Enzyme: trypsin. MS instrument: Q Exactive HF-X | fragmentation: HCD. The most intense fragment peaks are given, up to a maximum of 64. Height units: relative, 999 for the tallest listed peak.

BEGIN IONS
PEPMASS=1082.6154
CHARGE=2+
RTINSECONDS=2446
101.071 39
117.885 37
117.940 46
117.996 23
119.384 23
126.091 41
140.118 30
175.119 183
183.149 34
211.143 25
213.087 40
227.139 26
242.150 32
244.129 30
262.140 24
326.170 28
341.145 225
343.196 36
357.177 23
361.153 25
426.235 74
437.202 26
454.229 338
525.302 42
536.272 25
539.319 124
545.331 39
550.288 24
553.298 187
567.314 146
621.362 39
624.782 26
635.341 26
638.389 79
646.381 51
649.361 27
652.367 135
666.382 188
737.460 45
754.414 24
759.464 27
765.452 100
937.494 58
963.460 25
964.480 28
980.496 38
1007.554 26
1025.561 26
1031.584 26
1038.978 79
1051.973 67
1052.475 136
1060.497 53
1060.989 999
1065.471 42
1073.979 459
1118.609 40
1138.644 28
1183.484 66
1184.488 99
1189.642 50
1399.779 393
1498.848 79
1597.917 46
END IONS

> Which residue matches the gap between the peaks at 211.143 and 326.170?
A difference of 115.027 is observed; it matches aspartate (D), residue mass 115.027.

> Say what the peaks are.
262.140,y2 +DK
545.331,y4 +K[+42.0106]I
646.381,y5 +T
759.464,y6 +L
1031.584,y9 +GSQ
1118.609,y10 +S
1189.642,y11 +A
1399.779,y13 +PI
1498.848,y14 +V
1597.917,y15 +V
211.143,b2 +LP
326.170,b3 +D
454.229,b4 +Q
567.314,b5 +I
666.382,b6 +V
765.452,b7 +V
244.129,y2-H2O
437.202,b4-NH3
550.288,b5-NH3
649.361,b6-NH3
183.149,a2
426.235,a4
539.319,a5
638.389,a6
737.460,a7
341.145,PDQ internal
343.196,QLT internal
357.177,DQI internal
553.298,PDQIV internal
652.367,PDQIVV internal
101.071,immonium Q
126.091,immonium K(ac)-NH3

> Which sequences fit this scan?
1. LPDQIVVPIASGSQLTK[+42.0106]IDK [high]

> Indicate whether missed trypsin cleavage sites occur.
No site was missed.

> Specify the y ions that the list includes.
y2, y4, y5, y6, y9, y10, y11, y13, y14 and y15.